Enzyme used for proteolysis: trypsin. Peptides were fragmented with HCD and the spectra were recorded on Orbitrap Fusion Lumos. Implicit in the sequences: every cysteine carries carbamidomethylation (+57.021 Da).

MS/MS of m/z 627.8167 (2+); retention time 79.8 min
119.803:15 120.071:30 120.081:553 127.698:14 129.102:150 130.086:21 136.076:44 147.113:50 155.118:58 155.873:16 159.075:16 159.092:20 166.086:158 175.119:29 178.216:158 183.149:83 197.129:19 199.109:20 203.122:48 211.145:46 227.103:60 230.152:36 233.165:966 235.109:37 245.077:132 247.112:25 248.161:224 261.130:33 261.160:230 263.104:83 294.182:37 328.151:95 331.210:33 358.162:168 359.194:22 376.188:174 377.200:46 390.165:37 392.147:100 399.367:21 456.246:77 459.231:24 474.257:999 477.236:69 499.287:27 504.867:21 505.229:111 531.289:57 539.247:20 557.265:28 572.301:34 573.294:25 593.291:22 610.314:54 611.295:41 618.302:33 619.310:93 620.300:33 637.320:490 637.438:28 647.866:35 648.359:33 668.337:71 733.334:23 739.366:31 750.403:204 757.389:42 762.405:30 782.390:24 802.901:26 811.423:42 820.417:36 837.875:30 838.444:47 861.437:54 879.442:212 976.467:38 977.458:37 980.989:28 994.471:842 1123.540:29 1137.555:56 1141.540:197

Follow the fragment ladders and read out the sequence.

The 2+ precursor ion, m/z 627.8167, has neutral mass 1253.619 Da.

y ions in order from the C-terminus, measured from water plus a proton (19.018):
y1 147.113: +128.095 = K
y2 248.161: +101.048 = T
y3 377.200: +129.039 = E
y4 474.257: +97.057 = P
y5 637.320: +163.063 = Y
y6 750.403: +113.083 = L/I
y7 879.442: +129.039 = E
y8 994.471: +115.029 = D
y9 1141.540: +147.069 = F
Spacing between the final y ion and MH+: 113.09 = L/I

The b ions, taken from the N-terminus, build up from a proton (1.007):
b2 261.160: +260.153 = a gap that fits F + L/I (order open)
b3 376.188: +115.028 = D
b4 505.229: +129.041 = E

The peptide LFDEIYPETK is the match, with a theoretical mass of 1253.618 Da. The mass differences alone cannot distinguish L from I.

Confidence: very strong
Peak labels: 120.08 immonium F | 129.10 y1-18 | 130.09 y1-17 | 136.08 immonium Y | 147.11 y1 | 199.11 internal-PE-28 | 227.10 internal-PE | 230.15 y2-18 | 233.17 a2 | 235.11 internal-FD-28 | 245.08 internal-DE | 248.16 y2 | 261.16 b2 | 263.10 internal-FD | 328.15 internal-PET | 358.16 internal-DEI | 359.19 y3-18 | 376.19 b3 | 377.20 y3 | 390.17 internal-YPE | 392.15 internal-FDE | 456.25 y4-18 | 474.26 y4 | 477.24 a4 | 505.23 b4 | 619.31 prec-17^2+ | 620.30 y5-17 | 637.32 y5 | 750.40 y6 | 861.44 y7-18 | 879.44 y7 | 976.47 y8-18 | 994.47 y8 | 1123.54 y9-18 | 1141.54 y9